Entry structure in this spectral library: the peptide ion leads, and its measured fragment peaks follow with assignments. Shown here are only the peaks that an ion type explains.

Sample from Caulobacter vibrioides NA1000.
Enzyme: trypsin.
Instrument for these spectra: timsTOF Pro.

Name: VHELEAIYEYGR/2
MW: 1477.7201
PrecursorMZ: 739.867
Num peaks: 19
209.138 1 a(2)
237.134 6 b(2)
243.132 1 int EL
348.167 3 b(3)-H2O
366.176 25 b(3)
395.207 6 y(3)
524.248 4 y(4)
608.299 10 b(5)
687.308 9 y(5)
792.430 6 b(7)
800.392 12 y(6)
871.432 18 y(7)
955.490 2 b(8)
1000.469 19 y(8)
1113.548 7 y(9)
1224.581 4 y(10)-H2O
1242.597 22 y(10)
1379.654 36 y(11)
1478.725 100 precursor
How sure: 99%

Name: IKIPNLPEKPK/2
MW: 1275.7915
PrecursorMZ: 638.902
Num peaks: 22
224.178 3 b(2)-H2O
226.154 6 y(2)-H2O
242.185 33 b(2)
244.164 10 y(2)
337.262 12 b(3)-H2O
338.240 7 b(3)-NH3
355.199 11 int PEK
355.271 65 b(3)
372.265 10 y(3)
461.769 9 y(8)++
483.293 4 y(4)-H2O
582.364 11 y(10)++
598.361 40 y(5)
629.900 3 precursor-H2O++
679.377 15 int PNLPEK
679.442 8 b(6)
825.488 7 y(7)
905.550 3 b(8)
922.535 100 y(8)
1033.644 4 b(9)
1035.621 48 y(9)
1276.799 90 precursor
How sure: 99%